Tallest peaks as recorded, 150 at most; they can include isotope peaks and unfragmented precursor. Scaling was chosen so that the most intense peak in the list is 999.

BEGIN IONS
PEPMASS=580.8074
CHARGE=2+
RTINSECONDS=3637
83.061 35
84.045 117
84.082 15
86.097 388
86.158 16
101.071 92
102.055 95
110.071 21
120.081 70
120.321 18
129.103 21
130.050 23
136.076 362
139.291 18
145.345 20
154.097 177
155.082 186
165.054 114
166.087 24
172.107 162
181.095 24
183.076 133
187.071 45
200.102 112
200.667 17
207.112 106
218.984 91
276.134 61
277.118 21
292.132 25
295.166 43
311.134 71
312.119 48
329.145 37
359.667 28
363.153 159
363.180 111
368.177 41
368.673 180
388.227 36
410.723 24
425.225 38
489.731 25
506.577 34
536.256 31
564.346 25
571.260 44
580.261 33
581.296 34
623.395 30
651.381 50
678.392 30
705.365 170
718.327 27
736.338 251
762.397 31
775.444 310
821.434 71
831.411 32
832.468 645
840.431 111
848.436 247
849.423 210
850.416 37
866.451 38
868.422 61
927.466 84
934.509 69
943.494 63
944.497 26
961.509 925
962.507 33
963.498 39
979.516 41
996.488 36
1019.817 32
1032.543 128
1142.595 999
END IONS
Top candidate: QAEGPNRLLY 99%
Elemental formula: C51H81N15O16
Calculated mass: 1159.5986 Da
Mass error: +1.4 ppm
Bond coverage: 8 of 9
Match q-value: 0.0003
Protein: Lysophospholipid acyltransferase LPCAT4 (LPCAT4, Q643R3)
Stretches of unproven order: R7-L8
Explained peaks: 84.045 imm(E-H2O), 86.097 imm(L/I), 101.071 a1, 102.055 imm(E), 136.076 imm(Y), 155.082 int GP, 172.107 a2, 183.076 b2-NH3, 187.071 int EG, 200.102 b2, 295.166 y2, 311.134 b3-H2O, 312.119 b3-NH3, 329.145 b3, 368.177 b7-H2O++, 368.673 b7-NH3++, 388.227 y6++, 425.225 int GPNR, 564.346 y4, 678.392 y5, 736.338 b7-NH3, 775.444 y6, 832.468 y7, 848.436 b8-H2O, 849.423 b8-NH3, 866.451 b8, 943.494 y8-H2O, 944.497 y8-H2O isotope, 961.509 y8, 962.507 y8 isotope, 979.516 b9, 1032.543 y9

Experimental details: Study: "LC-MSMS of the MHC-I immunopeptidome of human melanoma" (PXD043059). Species: Homo sapiens. Protease digestion: not performed. Acquisition was done on orbitrap.